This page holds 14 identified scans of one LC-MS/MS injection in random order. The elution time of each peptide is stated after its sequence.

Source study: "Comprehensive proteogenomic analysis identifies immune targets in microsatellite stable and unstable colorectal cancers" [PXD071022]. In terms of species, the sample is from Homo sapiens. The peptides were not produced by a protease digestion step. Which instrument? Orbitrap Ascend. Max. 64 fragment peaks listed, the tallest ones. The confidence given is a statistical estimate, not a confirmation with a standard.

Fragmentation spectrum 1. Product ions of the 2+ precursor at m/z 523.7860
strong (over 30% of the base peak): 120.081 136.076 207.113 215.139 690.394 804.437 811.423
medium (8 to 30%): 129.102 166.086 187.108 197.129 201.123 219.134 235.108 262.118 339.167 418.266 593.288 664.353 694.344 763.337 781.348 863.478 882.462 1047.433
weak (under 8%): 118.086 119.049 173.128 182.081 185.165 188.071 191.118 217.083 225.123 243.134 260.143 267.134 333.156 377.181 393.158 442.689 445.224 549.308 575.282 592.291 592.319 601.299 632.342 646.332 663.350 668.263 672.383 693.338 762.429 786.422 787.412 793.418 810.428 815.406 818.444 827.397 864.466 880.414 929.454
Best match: ELNPRIGTF
Posterior probability: 99%
Close rivals: none
Assigned peaks:
y1	166.086
y2	267.134
y6	690.394
y7	804.437
b2	243.134
y6-H2O	672.383
y7-H2O	786.422
y7-NH3	787.412
b2-H2O	225.123
b3-H2O	339.167
b5-H2O	592.319
b7-H2O	762.429
b8-H2O	863.478
b8-NH3	864.466
a2	215.139
F immonium	120.081
Eluted at 71.7 min

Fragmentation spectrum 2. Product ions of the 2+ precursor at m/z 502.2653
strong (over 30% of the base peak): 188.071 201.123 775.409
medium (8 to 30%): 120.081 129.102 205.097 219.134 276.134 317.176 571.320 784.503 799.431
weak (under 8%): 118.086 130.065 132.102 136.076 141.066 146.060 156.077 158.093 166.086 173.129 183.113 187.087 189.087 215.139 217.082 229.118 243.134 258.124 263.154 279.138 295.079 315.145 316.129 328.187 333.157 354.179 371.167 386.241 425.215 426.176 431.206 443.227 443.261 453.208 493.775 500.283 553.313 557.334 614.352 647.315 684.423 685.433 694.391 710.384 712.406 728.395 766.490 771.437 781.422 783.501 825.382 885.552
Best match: DIKSGLGGAW
Posterior probability: 99%
Close rivals: none
Assigned peaks:
y1	205.097
y2	276.134
y3	333.157
y7	647.315
y8	775.409
b2	229.118
b6	614.352
b8	728.395
b9	799.431
y1-H2O	187.087
y2-H2O	258.124
y3-H2O	315.145
b8-H2O	710.384
b9-H2O	781.422
a2	201.123
a9	771.437
internal IKSG	386.241
Eluted at 77.5 min

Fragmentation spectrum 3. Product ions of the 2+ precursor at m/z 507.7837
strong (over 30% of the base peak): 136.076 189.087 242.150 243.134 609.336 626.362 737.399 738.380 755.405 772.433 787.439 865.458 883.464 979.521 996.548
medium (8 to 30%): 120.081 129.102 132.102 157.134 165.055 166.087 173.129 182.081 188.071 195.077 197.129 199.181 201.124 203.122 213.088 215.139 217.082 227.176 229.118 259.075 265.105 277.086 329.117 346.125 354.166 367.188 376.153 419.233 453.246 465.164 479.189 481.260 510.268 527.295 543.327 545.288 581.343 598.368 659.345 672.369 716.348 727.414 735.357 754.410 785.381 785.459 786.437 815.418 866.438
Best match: QERLVEQL
Posterior probability: 98%
Close rivals: none
Assigned peaks:
y1	132.102
b4	527.295
b5	626.362
b6	755.405
b7	883.464
y2-H2O	242.150
y2-NH3	243.134
b4-NH3	510.268
b5-NH3	609.336
b6-H2O	737.399
b6-NH3	738.380
b7-H2O	865.458
b7-NH3	866.438
a5	598.368
a6	727.414
Eluted at 57.5 min

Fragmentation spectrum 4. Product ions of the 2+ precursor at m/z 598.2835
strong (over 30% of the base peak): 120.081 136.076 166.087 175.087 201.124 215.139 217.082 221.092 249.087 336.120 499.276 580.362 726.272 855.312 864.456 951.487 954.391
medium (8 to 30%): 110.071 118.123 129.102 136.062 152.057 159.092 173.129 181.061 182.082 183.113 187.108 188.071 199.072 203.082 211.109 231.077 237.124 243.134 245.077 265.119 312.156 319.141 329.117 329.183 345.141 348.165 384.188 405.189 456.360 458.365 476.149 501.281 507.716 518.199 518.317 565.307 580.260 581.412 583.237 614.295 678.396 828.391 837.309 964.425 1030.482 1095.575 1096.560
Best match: DESGEIRATAF
Posterior probability: 99%
Close rivals: none
Assigned peaks:
y1	166.087
y2	237.124
y5	565.307
y6	678.396
y8	864.456
y9	951.487
b2	245.077
b10	1030.482
a2	217.082
F immonium	120.081
Eluted at 63.3 min

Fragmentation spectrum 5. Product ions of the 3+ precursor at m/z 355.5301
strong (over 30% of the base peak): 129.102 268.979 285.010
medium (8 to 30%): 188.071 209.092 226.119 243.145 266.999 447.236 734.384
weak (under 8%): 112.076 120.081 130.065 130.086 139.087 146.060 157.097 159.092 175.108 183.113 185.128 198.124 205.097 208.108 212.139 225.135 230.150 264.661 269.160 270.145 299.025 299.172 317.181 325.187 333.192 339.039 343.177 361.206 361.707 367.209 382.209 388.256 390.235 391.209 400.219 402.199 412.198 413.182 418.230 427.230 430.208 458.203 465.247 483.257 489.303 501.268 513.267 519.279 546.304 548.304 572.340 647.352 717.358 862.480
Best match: TTKSTVNKW
Posterior probability: 99%
Close rivals: none
Assigned peaks:
y1	205.097
y2	333.192
y3	447.236
y4	546.304
y5	647.352
y6	734.384
y7	862.480
b4	418.230
b5	519.279
y3-NH3	430.208
y6-NH3	717.358
b3-H2O^2	157.097
b4-H2O	400.219
b5-H2O	501.268
a2	175.108
a4	390.235
W immonium	159.092
Eluted at 25.8 min

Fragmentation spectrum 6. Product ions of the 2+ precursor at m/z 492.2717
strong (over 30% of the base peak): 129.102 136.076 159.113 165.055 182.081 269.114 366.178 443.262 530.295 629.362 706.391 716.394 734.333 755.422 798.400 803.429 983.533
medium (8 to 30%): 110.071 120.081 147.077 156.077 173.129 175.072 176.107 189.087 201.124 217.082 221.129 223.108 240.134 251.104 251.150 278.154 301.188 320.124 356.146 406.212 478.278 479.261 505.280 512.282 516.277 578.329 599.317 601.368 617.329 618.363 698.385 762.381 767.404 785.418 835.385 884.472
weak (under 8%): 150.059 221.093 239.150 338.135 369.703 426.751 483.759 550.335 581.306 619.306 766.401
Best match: VEHLVQKM
Posterior probability: 99%
Close rivals: none
Assigned peaks:
y1	150.059
y2	278.154
y3	406.212
y4	505.280
y5	618.363
y6	755.422
y7	884.472
b3	366.178
b4	479.261
b4^2	240.134
b5	578.329
b6	706.391
y6-NH3^2	369.703
a2	201.124
a5	550.335
parent-NH3^2	483.759
parent	983.533
internal HLVQ	478.278
H immonium	110.071
Eluted at 33.2 min

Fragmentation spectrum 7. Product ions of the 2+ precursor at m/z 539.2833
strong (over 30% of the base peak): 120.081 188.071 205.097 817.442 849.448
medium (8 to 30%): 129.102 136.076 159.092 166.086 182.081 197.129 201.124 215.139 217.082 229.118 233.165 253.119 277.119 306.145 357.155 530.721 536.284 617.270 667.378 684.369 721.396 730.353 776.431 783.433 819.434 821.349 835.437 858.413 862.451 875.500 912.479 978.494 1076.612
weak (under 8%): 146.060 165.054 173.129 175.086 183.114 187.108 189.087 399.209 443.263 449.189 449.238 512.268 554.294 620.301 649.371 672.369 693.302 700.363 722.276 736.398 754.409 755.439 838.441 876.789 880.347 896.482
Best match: VEAERVVEF
Posterior probability: 99%
Close rivals: none
Assigned peaks:
y1	166.086
y5	649.371
y7	849.448
y8	978.494
b2	229.118
b6	684.369
b7	783.433
b8	912.479
y2-H2O	277.119
a2	201.124
a7	755.439
F immonium	120.081
Eluted at 66.9 min

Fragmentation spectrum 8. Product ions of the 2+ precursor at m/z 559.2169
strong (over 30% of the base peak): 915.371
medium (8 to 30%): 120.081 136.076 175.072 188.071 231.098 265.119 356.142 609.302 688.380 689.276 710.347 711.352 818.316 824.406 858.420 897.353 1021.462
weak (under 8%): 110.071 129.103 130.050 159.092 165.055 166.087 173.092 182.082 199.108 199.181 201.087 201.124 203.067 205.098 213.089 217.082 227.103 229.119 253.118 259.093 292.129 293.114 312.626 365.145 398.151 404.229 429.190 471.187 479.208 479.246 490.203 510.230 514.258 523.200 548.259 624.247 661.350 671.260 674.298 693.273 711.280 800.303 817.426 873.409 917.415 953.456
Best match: DSPEEMHSW
Posterior probability: 99%
Close rivals: none
Assigned peaks:
y1	205.098
y2	292.129
y3	429.190
y5	689.276
y6	818.316
y7	915.371
b2	203.067
y5-H2O	671.260
y6-H2O	800.303
y7-H2O	897.353
a2	175.072
internal MHS	356.142
internal EMH	398.151
internal PEEMH	624.247
internal PEEMHS	711.280
H immonium	110.071
W immonium	159.092
Eluted at 57.1 min

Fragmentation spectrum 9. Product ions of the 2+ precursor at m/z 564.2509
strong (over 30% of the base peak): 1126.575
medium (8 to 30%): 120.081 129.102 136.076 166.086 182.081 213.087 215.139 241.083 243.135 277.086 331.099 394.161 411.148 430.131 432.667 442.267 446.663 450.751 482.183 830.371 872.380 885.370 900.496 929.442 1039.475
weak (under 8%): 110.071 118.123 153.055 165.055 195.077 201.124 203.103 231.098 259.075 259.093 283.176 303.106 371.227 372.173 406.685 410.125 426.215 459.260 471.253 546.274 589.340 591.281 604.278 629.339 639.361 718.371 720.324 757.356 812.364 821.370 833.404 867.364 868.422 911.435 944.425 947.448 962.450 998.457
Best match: LEKAFEDEM(ox)
Posterior probability: 99%
Close rivals: none
Assigned peaks:
y3	410.125
y7	885.370
b2	243.135
b3	371.227
b4	442.267
b5	589.340
b7	833.404
b8	962.450
y2-CH4SO	231.098
y2-H2O	277.086
y7-CH4SO	821.370
y7-H2O	867.364
a2	215.139
F immonium	120.081
Eluted at 37.4 min

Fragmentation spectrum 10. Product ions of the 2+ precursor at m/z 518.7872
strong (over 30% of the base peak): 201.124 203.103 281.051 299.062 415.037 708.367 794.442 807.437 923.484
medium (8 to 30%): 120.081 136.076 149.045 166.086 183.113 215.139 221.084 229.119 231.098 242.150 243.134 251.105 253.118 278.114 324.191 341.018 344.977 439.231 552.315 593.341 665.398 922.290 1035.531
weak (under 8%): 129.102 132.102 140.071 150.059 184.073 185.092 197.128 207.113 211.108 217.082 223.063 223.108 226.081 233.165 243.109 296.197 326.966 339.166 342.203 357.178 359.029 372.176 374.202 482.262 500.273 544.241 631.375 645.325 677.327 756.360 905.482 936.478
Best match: IEELLTRY
Posterior probability: 99%
Close rivals: none
Assigned peaks:
y3	439.231
y4	552.315
y5	665.398
y6	794.442
y7	923.484
b2	243.134
b3	372.176
y7-H2O	905.482
a2	215.139
Y immonium	136.076
Eluted at 72.0 min

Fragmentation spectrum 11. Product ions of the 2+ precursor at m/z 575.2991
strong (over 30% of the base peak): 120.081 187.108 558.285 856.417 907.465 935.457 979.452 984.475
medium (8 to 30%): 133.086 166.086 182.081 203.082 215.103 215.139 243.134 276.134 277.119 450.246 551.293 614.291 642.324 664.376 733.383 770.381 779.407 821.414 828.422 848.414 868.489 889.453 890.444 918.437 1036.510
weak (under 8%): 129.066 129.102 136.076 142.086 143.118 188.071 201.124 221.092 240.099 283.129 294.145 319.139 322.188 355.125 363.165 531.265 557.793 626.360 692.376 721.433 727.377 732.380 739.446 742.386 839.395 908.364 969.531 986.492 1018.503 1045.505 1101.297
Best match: IEQDLTQRF
Posterior probability: 99%
Close rivals: none
Assigned peaks:
y1	166.086
y2	322.188
y3	450.246
y4	551.293
y5	664.376
y6	779.407
y7	907.465
y8	1036.510
b2	243.134
y7-H2O	889.453
y7-NH3	890.444
y8-H2O	1018.503
a2	215.139
F immonium	120.081
Looks chimeric with: DVNERIEQF/2 at m/z 575.28, with b2 215.103, y2 294.145, b5 614.291, y5 692.376, b6 727.377, y6 821.414, b7 856.417, y7 935.457, b8 984.475
Eluted at 62.3 min

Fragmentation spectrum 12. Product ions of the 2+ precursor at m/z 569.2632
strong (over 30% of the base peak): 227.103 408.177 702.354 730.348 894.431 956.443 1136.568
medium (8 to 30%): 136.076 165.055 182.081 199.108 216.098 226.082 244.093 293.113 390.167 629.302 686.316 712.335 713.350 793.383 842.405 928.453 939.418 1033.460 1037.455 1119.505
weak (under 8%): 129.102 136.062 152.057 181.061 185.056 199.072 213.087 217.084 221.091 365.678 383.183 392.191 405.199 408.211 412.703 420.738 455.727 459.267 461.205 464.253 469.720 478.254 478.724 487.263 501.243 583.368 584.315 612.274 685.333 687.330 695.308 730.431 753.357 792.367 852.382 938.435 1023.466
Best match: NETRQTPEY
Posterior probability: 99%
Close rivals: none
Assigned peaks:
y1	182.081
y3	408.177
y6	793.383
y7	894.431
y8	1023.466
b2	244.093
b4	501.243
b5	629.302
b6	730.348
b6^2	365.678
b8	956.443
b8^2	478.724
y2-H2O	293.113
y3-H2O	390.167
b2-H2O	226.082
b5-NH3	612.274
b6-H2O	712.335
b7-H2O^2	405.199
b8-H2O	938.435
b8-NH3	939.418
b8-H2O^2	469.720
a2	216.098
a6	702.354
a8	928.453
internal TP	199.108
internal PE	227.103
internal TRQT	487.263
Y immonium	136.076
Eluted at 27.1 min

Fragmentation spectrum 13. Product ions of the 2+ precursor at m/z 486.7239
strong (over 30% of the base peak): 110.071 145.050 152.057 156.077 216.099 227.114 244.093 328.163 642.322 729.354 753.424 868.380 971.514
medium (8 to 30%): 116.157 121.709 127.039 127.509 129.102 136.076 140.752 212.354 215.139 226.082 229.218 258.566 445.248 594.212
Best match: NESSNLTAH
Posterior probability: 99%
Close rivals: none
Assigned peaks:
y1	156.077
y2	227.114
y3	328.163
y6	642.322
y7	729.354
b2	244.093
b2-H2O	226.082
a2	216.099
internal LT	215.139
H immonium	110.071
Eluted at 17.5 min

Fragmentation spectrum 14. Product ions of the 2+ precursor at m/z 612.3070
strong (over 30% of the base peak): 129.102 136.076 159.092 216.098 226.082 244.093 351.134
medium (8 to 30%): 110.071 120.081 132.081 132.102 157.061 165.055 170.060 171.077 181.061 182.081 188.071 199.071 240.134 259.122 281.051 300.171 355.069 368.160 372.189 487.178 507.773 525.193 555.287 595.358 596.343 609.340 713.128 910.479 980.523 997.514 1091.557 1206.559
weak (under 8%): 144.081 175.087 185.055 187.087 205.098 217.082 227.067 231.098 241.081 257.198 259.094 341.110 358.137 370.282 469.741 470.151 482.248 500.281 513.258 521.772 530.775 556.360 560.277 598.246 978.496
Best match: NENEKKIWY
Posterior probability: 99%
Close rivals: none
Assigned peaks:
y1	182.081
y2	368.160
y4	609.340
y7	980.523
y8^2	555.287
b2	244.093
b3	358.137
b4	487.178
b6^2	372.189
b8^2	521.772
y7-NH3^2	482.248
y8-H2O	1091.557
b2-H2O	226.082
b2-NH3	227.067
b3-NH3	341.110
b4-NH3	470.151
b5-NH3	598.246
b8-NH3^2	513.258
a2	216.098
internal KK	257.198
internal IW	300.171
internal KKI	370.282
internal NEKK	500.281
internal KKIW	556.360
Y immonium	136.076
W immonium	159.092
Eluted at 50.2 min